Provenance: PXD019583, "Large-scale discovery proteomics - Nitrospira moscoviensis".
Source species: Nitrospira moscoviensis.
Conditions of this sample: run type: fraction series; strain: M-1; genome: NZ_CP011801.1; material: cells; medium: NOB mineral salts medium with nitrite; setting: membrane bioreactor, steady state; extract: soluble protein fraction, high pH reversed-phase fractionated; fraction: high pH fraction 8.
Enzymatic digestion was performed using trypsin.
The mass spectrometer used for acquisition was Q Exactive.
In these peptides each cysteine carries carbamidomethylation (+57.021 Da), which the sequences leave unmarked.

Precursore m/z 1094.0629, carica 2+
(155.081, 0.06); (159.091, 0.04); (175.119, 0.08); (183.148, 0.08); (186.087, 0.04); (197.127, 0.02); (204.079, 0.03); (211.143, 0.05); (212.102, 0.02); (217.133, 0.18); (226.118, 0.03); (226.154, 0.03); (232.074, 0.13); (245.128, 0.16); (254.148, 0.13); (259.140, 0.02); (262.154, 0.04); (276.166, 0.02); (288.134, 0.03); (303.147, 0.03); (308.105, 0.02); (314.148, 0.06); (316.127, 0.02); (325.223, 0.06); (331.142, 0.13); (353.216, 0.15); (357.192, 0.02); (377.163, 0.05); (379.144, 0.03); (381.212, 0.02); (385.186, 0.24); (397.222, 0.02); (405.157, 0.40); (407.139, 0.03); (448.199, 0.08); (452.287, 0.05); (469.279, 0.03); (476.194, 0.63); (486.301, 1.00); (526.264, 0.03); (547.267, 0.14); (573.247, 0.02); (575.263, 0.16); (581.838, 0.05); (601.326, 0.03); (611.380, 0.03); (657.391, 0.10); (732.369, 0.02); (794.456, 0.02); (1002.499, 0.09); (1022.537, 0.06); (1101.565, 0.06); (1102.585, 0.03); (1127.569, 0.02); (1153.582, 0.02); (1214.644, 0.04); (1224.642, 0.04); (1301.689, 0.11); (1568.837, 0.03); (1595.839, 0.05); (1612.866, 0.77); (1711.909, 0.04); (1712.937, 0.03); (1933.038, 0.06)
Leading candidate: PFCAVPTLSLVGNVMDPITR
Confidence: 0.99
PTMs: only the fixed ones | Precursor error: -5.3 ppm | Bonds covered: 13 of 19 | Observed mass: 2186.111 Da | Peptide ends: one end was not made by the enzyme
Identified fragments: 175.119: y1 | 183.148: int. PI-28 | 197.127: int. VP | 204.079: int. CA-28 | 211.143: int. PI | 217.133: a2 | 232.074: int. CA | 245.128: b2 | 259.140: y2-17 | 276.166: y2 | 308.105: int. FC | 331.142: int. CAV | 377.163: a3 | 379.144: int. FCA | 405.157: b3 | 448.199: a4 | 469.279: y4-17 | 476.194: b4 | 486.301: y4 | 547.267: a5 | 575.263: b5 | 601.326: y5 | 732.369: y6 | 1002.499: y9 | 1101.565: y10 | 1214.644: y11 | 1224.642: b12-18 | 1301.689: y12 | 1595.839: y15-17 | 1612.866: y15